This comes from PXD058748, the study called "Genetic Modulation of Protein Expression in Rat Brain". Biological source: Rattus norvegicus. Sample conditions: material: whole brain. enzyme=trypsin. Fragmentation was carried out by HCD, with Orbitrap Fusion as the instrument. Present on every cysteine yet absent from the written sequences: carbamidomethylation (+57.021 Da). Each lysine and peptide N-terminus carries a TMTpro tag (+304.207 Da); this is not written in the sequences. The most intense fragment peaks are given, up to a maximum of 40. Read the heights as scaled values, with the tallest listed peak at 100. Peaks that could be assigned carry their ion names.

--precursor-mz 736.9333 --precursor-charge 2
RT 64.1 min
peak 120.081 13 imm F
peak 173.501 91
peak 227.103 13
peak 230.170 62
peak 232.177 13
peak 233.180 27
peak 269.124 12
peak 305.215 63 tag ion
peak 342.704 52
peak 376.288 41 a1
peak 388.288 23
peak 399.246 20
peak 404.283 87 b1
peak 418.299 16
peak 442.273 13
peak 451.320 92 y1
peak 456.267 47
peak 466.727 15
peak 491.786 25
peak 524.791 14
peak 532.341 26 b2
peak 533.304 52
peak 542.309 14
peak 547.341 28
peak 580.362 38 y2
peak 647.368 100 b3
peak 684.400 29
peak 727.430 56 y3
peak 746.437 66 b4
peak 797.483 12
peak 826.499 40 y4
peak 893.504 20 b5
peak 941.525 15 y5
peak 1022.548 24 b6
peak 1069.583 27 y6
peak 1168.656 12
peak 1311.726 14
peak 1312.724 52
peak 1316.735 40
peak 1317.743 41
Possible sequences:
#1 VQDVFEK	99%
Monoisotopic mass: 1471.8532 Da | Mass error: -0.8 ppm | Matched intensity: 49% | Bond coverage: 6 of 6 | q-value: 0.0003 | Protein: Voltage-dependent calcium channel subunit alpha-2/delta-2 (Cacna2d2, Q8CFG6) | Protein positions: 410-416 | Taxon: Rattus norvegicus | Measured neutral mass: 1471.852 Da | Order not fixed by the main ion series: none